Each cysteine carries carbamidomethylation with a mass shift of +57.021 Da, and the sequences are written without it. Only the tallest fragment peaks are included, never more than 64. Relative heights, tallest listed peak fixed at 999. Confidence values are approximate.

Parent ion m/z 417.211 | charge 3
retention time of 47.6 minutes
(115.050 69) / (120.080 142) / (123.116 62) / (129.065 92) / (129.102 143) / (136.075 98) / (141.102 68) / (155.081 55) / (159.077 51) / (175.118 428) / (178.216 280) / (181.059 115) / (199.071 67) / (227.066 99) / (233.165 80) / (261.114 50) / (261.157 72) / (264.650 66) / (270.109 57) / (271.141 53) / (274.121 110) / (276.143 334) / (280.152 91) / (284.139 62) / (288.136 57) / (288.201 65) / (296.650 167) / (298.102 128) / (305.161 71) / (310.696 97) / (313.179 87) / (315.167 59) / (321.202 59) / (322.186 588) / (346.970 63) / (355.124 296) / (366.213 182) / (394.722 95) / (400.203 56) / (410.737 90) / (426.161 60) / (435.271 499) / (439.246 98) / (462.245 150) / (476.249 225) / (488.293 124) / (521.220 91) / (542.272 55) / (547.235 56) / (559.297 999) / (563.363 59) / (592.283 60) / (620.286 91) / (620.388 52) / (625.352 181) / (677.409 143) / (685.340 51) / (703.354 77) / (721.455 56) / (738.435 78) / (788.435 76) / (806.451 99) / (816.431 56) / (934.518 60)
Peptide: EDAGAEK(gg)IFR
Conf.: almost certain
Modified residues: a diglycine remnant of ubiquitin on K7
Chemical formula: C53H84N16O19
Bond coverage: 7 of 9
Protein: Protein unc-45 homolog A (UNC45A, Q9H3U1)
Residues: 184-193
Protein's organism: Homo sapiens
Ions assigned: 120.080 = F immonium, 175.118 = y1, 227.066 = b2-H2O, 298.102 = b3-H2O, 305.161 = y2-NH3, 322.186 = y2, 355.124 = b4-H2O, 394.722 = y5-H2O++, 426.161 = b5-H2O, 435.271 = y3, 439.246 = y6++, 677.409 = y4, 788.435 = y5-H2O, 806.451 = y5, 934.518 = y7

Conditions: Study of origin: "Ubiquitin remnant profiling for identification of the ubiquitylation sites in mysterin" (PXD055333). The sample was taken from Homo sapiens. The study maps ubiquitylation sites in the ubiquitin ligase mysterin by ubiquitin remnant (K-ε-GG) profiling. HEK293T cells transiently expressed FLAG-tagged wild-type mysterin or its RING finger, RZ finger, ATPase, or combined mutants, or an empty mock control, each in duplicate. Recorded for this sample: strain: HEK293T; material: cells; genotype: mysterin RZ finger mutant (H4509A) overexpression; extract: K-ε-GG ubiquitin remnant peptide enrichment. Cleavage enzyme: trypsin. Precursors were fragmented using HCD; instrument: Orbitrap Fusion Lumos.